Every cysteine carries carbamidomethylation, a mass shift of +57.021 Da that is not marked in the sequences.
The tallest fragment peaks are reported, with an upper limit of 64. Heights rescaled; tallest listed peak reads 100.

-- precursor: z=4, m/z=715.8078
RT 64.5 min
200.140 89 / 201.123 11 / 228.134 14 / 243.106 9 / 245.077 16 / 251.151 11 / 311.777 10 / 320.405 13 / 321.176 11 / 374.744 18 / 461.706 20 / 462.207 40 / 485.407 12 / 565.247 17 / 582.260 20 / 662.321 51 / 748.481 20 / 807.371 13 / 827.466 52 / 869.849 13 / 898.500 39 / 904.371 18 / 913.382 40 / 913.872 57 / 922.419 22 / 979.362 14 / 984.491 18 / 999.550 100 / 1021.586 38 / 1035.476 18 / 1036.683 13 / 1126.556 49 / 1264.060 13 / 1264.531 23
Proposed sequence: TQQHSPQDLSN[+0.9840]EETTEANHFEDSSK (70%); TQQHSPQDLSNEETTEAN[+0.9840]HFEDSSK (10%)
The doubt is over which residue is modified.
Identified fragments for the first candidate: 321.176 y3 | 461.706 b8++ | 565.247 y5 | 582.260 b5 | 807.371 b7 | 869.849 y15++ | 904.371 y16-H2O++ | 913.382 y16++ | 913.872 b16++ | 922.419 b8 | 1035.476 b9 | 1264.531 y11

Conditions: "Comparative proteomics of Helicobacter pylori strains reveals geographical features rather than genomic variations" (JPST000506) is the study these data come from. Sample conditions: organism: Helicobacter pylori. The protein sample was treated with trypsin for digestion.